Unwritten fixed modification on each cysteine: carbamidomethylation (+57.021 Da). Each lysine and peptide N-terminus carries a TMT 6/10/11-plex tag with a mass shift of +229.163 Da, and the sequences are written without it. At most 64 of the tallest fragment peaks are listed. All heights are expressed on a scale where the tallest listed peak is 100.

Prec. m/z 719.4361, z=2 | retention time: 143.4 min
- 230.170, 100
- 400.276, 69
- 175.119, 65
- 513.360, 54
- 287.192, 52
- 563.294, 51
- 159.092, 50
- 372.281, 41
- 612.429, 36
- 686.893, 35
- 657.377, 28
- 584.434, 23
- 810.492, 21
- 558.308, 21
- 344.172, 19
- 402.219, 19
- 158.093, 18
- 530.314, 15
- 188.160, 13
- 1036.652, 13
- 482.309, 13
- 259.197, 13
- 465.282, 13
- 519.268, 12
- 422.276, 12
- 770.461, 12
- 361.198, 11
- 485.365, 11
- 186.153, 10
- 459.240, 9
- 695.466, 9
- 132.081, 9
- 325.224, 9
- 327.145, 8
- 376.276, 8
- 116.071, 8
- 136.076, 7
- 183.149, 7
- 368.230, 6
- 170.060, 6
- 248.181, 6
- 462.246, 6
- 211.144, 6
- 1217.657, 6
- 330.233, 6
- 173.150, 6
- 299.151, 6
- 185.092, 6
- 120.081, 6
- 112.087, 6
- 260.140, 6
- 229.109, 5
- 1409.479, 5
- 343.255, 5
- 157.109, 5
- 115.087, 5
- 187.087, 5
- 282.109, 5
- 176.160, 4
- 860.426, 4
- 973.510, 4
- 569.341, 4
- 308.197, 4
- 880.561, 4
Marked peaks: 175.119 = y1 +R, 482.309 = y4 +PPL, 569.341 = y5 +S, 880.561 = y8 +VLV, 1036.652 = y10 +GV, 287.192 = b1 +G, 402.219 = b2 +D, 459.240 = b3 +G, 558.308 = b4 +V, 657.377 = b5 +V, 770.461 = b6 +L, 157.109 = y1-H2O, 158.093 = y1-NH3, 368.230 = y3-NH3, 465.282 = y4-NH3, 259.197 = a1, 530.314 = a4, 308.197 = internal PPL, 112.087 = R-NH3 immonium, 230.170 = tag ion
Peptide: GDGVVLVSPPLR
How sure: firm, 99%
Monoisotopic mass: 1436.8554 Da
Error: +1.6 ppm
Backbone bonds with an ion: 9 of 11
Protein's organism: Emiliania huxleyi
Precursor neutral mass: 1436.858 Da
Residues the ladder does not order: P9-L11

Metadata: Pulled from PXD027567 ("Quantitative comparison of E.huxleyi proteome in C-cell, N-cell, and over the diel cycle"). Source species: Emiliania huxleyi. Protein digestion was performed with trypsin. Measured on Q Exactive HF (HCD).